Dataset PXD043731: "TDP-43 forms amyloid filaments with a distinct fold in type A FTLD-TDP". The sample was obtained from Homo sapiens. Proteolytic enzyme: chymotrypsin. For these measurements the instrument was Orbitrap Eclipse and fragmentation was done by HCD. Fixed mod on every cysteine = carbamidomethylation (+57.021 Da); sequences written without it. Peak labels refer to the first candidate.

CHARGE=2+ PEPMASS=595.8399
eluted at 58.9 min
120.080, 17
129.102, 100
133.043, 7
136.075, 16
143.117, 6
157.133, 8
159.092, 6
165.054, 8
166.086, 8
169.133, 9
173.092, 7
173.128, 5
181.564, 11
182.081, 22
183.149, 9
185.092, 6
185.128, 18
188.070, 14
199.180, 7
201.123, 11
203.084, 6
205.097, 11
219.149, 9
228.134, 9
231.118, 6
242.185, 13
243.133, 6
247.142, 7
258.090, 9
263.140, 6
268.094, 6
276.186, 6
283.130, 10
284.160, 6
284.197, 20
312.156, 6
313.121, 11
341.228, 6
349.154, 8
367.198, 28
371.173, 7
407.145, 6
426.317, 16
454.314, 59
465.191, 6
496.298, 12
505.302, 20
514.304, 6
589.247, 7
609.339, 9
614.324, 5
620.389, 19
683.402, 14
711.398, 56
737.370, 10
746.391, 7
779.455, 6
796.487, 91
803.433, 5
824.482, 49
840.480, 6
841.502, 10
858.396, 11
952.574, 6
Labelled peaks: 133.043 imm C(cam) | 136.075 imm Y | 182.081 y1 | 276.186 b5++ | 341.228 b3 | 367.198 y3 | 371.173 int(LPC) | 426.317 a4 | 454.314 b4 | 496.298 b9-H2O++ | 505.302 b9++ | 683.402 a6 | 711.398 b6 | 737.370 y6 | 796.487 a7 | 824.482 b7 | 952.574 b8
Matches:
1) RAILPCIKGY: about even
2) RAIIPCIKGY: about even
Observed mass: 1189.665 Da